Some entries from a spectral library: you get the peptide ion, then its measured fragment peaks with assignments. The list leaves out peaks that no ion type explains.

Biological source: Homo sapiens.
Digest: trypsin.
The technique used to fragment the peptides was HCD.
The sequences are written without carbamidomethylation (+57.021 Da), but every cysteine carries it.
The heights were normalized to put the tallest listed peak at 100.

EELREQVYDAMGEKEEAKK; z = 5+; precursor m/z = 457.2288
129.10 49 y1-H2O
130.09 10 y1-NH3
136.08 100 imm. Y
147.11 22 y1
346.25 7 y3
350.14 9 int. YDA
414.21 13 int. REQ
450.75 8 y8-H2O++
459.75 77 y8++
466.89 11 y12+++
510.27 24 b4-H2O
513.28 9 int. REQV
525.27 39 y9++
527.30 11 int. LREQ
560.79 44 y10++
586.33 7 y5-H2O
604.33 11 y5
609.30 9 y11-H2O++
618.31 69 y11++
639.31 15 b5-H2O
699.84 38 y12++
732.43 10 y6
767.37 31 b6-H2O
866.44 15 b7-H2O
918.50 16 y8
Conf.: almost certain, 99%